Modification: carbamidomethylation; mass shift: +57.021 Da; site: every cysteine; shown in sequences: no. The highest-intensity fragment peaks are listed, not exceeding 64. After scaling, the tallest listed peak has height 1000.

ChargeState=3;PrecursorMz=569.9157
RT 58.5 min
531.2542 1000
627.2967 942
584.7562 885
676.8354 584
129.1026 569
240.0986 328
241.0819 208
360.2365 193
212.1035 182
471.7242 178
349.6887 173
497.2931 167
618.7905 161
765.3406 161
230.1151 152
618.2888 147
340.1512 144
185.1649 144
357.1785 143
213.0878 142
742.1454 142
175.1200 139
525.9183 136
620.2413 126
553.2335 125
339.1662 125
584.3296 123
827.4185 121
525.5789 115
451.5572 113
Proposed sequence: QEVLS[Phospho]EDENSHGRK
Match confidence: very strong
Molecular formula: C65H107N22O30P | Monoisotopic mass: 1706.7261 Da | Precursor error: -0.5 ppm | Share of listed intensity explained: 54% | Cleavages seen: 7 of 13 | Taxon: Caenorhabditis elegans
Ion assignments: 129.1026 = y1-H2O; 230.1151 = a2; 240.0986 = b2-H2O; 241.0819 = b2-NH3; 339.1662 = b3-H2O; 340.1512 = b3-NH3; 349.6887 = y6++; 357.1785 = b3; 360.2365 = y3; 471.7242 = y8++; 497.2931 = y4; 584.3296 = y5; 620.2413 = b5-NH3; 627.2967 = y11-H3PO4++; 676.8354 = y12-H3PO4++; 827.4185 = y7

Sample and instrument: organism=Caenorhabditis elegans. Sample conditions: material: whole animals, neuronal proteins labelled by TurboID; genotype: pan-neuronal pkc-1(A160E) gain of function; pan-neuronal TurboID; time: young adult; extract: streptavidin-enriched proteins, phosphopeptides. The proteins underwent trypsin digestion. Mass spectrometer Q Exactive HF, fragmentation HCD.